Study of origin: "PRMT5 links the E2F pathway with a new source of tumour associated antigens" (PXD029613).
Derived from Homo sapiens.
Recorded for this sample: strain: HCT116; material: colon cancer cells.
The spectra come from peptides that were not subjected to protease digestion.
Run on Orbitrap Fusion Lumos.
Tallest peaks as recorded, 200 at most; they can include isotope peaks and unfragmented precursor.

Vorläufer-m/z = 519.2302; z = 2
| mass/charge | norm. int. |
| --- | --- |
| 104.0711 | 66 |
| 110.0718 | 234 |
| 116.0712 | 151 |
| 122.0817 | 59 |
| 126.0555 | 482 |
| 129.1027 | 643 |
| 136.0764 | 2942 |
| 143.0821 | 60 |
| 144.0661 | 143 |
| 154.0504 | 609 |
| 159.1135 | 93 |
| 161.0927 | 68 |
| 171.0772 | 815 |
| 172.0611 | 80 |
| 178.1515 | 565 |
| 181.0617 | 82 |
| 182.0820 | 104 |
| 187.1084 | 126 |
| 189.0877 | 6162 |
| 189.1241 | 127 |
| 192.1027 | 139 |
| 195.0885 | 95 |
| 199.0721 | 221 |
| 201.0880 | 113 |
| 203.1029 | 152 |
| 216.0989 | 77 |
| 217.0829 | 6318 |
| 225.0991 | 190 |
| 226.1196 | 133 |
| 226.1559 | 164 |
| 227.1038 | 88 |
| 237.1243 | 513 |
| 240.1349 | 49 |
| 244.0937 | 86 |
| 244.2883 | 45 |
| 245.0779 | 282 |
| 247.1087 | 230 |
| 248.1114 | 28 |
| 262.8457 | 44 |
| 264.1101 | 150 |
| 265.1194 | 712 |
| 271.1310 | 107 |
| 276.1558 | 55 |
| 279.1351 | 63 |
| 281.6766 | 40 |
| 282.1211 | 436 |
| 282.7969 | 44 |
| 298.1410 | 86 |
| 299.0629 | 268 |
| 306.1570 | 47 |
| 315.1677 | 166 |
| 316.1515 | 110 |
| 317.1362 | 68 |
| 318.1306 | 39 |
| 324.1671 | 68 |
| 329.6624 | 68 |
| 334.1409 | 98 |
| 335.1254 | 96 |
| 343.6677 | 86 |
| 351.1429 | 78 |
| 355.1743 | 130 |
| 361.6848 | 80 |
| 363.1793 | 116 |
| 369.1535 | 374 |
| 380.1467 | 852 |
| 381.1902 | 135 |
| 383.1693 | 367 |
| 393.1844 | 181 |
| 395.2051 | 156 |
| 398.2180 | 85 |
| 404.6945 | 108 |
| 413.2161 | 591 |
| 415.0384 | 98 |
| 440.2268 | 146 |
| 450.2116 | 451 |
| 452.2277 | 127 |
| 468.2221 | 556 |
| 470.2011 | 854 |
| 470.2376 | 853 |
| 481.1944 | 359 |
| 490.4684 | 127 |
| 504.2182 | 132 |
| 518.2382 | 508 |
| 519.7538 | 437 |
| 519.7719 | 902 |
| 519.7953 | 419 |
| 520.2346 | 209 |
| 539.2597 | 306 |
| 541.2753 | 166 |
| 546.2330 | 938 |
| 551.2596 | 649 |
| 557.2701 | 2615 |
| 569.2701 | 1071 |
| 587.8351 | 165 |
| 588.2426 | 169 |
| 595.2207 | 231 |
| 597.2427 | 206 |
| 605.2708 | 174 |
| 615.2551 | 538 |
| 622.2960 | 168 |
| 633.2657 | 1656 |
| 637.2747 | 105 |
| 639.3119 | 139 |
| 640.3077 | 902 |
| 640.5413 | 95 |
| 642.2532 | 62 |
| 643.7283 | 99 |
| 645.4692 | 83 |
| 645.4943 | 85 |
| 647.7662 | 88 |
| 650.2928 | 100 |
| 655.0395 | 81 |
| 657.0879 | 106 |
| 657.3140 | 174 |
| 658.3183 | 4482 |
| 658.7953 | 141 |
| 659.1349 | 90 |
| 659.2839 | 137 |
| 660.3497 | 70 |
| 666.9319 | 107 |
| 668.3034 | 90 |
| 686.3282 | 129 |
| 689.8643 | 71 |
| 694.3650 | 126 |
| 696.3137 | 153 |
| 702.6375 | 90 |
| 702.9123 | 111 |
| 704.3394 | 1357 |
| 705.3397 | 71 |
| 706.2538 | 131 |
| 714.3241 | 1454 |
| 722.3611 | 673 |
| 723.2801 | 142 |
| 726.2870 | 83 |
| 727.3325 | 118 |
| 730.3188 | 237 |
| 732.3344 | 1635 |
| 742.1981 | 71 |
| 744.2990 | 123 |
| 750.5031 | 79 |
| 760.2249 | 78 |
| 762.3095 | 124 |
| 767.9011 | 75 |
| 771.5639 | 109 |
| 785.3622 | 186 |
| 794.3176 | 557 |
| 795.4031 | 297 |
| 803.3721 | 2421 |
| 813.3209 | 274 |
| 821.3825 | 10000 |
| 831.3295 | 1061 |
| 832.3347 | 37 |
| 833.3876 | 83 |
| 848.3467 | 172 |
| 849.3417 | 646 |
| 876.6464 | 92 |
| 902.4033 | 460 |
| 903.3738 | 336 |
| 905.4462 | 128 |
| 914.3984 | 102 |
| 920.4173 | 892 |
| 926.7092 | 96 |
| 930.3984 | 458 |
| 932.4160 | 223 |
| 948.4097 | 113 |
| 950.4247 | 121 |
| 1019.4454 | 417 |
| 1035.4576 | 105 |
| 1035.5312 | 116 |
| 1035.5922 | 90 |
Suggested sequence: SEYTSGHSVA (very strong, 99%)
Modified residues: none | Precursor mass error: -0.3 ppm | Share of listed intensity explained: 61% | Bonds covered: 9 of 9
Peak annotations: 110.0718 Imm-H, 136.0764 Imm-Y, 159.1135 internal-SV-28, 187.1084 internal-SV, 189.0877 a2, 189.1241 y2, 195.0885 internal-GH, 199.0721 b2-18, 217.0829 b2, 225.0991 internal-HS, 237.1243 internal-YT-28, 247.1087 internal-YT-18, 248.1114 internal-YT-18 iso1, 264.1101 internal-SGH-18, 265.1194 internal-YT, 276.1558 y3, 279.1351 y6^2+, 282.1211 internal-SGH, 306.1570 internal-HSV-18, 324.1671 internal-HSV, 329.6624 y7^2+, 369.1535 internal-SGHS, 380.1467 b3, 381.1902 internal-GHSV, 383.1693 internal-TSGH, 395.2051 y4-18, 413.2161 y4, 452.2277 y5-18, 470.2376 y5, 481.1944 b4, 539.2597 y6-18, 557.2701 y6, 640.3077 y7-18, 658.3183 y7, 744.2990 b7-18, 762.3095 b7, 803.3721 y8-18, 821.3825 y8, 831.3295 b8-18, 832.3347 b8-18 iso1, 849.3417 b8, 920.4173 a9, 930.3984 b9-18, 932.4160 y9-18, 948.4097 b9, 950.4247 y9